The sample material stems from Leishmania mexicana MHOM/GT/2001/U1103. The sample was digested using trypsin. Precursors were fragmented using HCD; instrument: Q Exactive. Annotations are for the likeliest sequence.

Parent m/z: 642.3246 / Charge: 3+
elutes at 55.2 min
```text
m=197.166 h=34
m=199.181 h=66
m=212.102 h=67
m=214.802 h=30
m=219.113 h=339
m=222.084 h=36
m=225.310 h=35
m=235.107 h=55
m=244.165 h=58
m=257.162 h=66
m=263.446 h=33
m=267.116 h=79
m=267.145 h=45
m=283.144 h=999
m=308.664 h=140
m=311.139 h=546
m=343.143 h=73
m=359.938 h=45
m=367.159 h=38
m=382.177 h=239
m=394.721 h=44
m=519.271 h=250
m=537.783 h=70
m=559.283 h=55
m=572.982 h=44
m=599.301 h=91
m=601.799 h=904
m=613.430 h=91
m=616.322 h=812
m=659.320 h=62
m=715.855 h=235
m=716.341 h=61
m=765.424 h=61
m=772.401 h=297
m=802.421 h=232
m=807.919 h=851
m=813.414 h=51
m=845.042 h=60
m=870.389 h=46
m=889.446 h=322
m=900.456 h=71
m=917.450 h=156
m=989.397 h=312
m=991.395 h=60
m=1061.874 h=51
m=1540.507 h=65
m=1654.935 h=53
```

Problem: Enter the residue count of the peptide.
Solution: Length: 17 residues.

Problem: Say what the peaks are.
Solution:
y5+: 519.27
y6+ +P: 616.32
y6++: 308.66
y8+ +SV: 802.42
y9+ +D: 917.45
y11++ +ER: 601.80
y12++ +D: 659.32
y13++ +L: 715.86
y14++ +I: 772.40
y15++ +A: 807.92
y16++ +Y: 889.45
b2+ +FY: 311.14
b3+ +A: 382.18
y2-NH3+: 257.16
y6-NH3+: 599.30
a2+: 283.14
internal PGG: 212.10
internal YA: 235.11
internal PGGM: 343.14

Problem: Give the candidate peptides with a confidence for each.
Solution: FYAILDERDSVPGGMVR, probability 0.99

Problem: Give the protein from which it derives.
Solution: EF-hand domain-containing protein (LMXM_08_1120, E9AMI2), residues 285 to 301.

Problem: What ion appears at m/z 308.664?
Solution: It is y6++ at m/z 308.664: the last 6 residues (PGGMVR), charge 2+.

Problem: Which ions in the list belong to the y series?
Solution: y5, y6, y8, y9, y11, y12, y13, y14, y15 and y16.